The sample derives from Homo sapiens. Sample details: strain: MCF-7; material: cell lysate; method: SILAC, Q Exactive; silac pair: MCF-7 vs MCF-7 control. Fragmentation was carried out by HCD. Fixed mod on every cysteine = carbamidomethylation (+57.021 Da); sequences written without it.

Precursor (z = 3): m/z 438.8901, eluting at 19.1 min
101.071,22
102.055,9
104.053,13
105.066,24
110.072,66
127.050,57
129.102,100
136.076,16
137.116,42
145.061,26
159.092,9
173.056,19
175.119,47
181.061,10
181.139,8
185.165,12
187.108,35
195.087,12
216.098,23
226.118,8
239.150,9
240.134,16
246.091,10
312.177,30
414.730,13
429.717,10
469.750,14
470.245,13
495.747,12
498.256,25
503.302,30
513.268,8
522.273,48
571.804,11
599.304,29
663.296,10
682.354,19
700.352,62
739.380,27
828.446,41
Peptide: GDVSQKTTWHR - 99%
Calculated monoisotopic mass: 1313.6476 Da
Mass error: +0.6 ppm
Explained intensity: 54%
Ions assigned:
101.071: immonium Q
110.072: immonium H
145.061: a2
159.092: immonium W
173.056: b2
175.119: y1
187.108: internal VS
216.098: internal SQ
312.177: y2
414.730: y6^2+
469.750: y7-18^2+
470.245: y7-17^2+
498.256: y3
513.268: y8-18^2+
522.273: y8^2+
571.804: y9^2+
599.304: y4
700.352: y5
828.446: y6